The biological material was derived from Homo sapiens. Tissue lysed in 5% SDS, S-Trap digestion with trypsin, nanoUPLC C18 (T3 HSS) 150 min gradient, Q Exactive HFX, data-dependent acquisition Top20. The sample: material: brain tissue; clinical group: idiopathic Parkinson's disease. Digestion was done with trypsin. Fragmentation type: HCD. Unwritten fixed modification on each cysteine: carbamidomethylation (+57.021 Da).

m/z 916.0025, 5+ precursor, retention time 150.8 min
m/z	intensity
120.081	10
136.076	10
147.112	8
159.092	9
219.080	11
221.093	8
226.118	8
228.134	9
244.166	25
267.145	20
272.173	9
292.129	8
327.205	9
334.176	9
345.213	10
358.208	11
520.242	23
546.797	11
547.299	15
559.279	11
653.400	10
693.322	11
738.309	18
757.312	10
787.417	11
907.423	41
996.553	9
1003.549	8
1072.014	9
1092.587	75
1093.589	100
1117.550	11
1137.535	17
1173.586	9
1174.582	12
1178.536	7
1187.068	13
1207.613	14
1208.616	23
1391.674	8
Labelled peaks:
* 147.11 = y1 +K
* 267.15 = y5++
* 693.32 = y6 +C
* 907.42 = y8 +DV
* 1117.55 = y10 +PI
* 559.28 = y10++
* 221.09 = b2 +GY
* 334.18 = b3 +I
* 292.13 = internal YGA
* 757.31 = internal PQTWED
* 136.08 = imm Y
* 159.09 = imm W
Peptide call: GYIWNYGAIPQTWEDPGHNDKHTGCCGDNDPIDVCEIGSK [60%]
Neutral mass: 4574.976 Da